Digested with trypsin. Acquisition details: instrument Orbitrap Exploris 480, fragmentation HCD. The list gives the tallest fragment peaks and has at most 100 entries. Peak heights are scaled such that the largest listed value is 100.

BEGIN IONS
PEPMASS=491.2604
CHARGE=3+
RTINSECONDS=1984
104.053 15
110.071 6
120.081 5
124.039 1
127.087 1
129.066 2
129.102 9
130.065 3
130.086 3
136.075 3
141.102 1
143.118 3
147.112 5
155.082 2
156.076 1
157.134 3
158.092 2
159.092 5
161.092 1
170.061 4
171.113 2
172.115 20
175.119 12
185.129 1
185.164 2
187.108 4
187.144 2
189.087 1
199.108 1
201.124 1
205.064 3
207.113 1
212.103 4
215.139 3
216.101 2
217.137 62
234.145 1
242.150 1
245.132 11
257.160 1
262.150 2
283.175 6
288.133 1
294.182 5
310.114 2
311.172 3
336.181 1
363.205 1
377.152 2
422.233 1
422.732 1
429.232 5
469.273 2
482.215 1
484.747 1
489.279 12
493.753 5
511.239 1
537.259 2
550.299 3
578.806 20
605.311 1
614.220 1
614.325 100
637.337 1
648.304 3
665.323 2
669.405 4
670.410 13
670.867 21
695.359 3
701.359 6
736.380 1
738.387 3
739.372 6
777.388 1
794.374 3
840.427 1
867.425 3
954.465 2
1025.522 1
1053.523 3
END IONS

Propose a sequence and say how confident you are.
1. MIAGIERPDSGAVR 99%

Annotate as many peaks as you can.
y12++ at 614.325, a2 at 217.137, y13++ at 670.867, y11++ at 578.806, immonium M at 104.053, y1 at 175.119, y5 at 489.279, b2 at 245.132, y7 at 701.359, y9++ at 493.753, y8++ at 429.232, int GI-CO at 143.118, int IA-CO at 157.134, y10++ at 550.299, y1-NH3 at 158.092, int AG at 129.066, int GI at 171.113, int IA at 185.129, int IAG at 242.150, y8-NH3 at 840.427, y9-H2O++ at 484.747, y2-NH3 at 257.160

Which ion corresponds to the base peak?
The peak at m/z 614.325 belongs to y12++, i.e. the last 12 residues (AGIERPDSGAVR), charge 2+.

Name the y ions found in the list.
y1, y5, y7, y8, y9, y10, y11, y12 and y13.

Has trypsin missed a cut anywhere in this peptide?
Count: 0.